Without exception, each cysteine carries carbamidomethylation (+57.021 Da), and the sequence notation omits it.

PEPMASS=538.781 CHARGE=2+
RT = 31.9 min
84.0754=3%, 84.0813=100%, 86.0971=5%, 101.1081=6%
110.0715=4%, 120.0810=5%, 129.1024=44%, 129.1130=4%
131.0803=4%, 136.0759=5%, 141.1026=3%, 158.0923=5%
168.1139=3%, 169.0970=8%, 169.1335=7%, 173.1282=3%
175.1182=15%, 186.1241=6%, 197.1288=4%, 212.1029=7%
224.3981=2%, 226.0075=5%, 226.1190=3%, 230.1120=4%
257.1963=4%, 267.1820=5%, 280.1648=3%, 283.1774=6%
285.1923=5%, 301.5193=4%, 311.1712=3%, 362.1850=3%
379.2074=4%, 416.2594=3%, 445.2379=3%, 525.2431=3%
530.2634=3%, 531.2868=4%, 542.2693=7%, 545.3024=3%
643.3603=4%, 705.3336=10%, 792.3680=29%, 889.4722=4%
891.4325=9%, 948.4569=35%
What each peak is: 175.1182 -> y1, 379.2074 -> y3, 542.2693 -> y4, 705.3336 -> y5, 792.3680 -> y6, 891.4325 -> y7, 948.4569 -> y8, 186.1241 -> b2, 285.1923 -> b3, 158.0923 -> y1-NH3, 362.1850 -> y3-NH3, 525.2431 -> y4-NH3, 168.1139 -> b2-H2O, 169.0970 -> b2-NH3, 267.1820 -> b3-H2O, 101.1081 -> a1, 257.1963 -> a3, 530.2634 -> precursor-NH3^2, 84.0813 -> imm(K-NH3), 120.0810 -> imm(F), 129.1130 -> imm(R), 136.0759 -> imm(Y)
Possible identities:
- KGVSYYGFR, probability 99%
Formula: C51H73N13O13; Bond coverage: 7 of 8; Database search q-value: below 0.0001; Observed mass: 1075.547 Da; Order taken from the database: G7-F8
Further peaks fit a co-eluting peptide: AGTVPVTVTEKDGALR (3+), giving 230.1120 -> b3, 416.2594 -> y4, 531.2868 -> y5, 889.4722 -> y8

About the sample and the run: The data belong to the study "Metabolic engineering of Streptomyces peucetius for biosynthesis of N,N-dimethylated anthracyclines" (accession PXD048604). Taxonomy: Streptomyces peucetius subsp. caesius. Cleaved with trypsin. MS instrument: Q Exactive HF | fragmentation: HCD.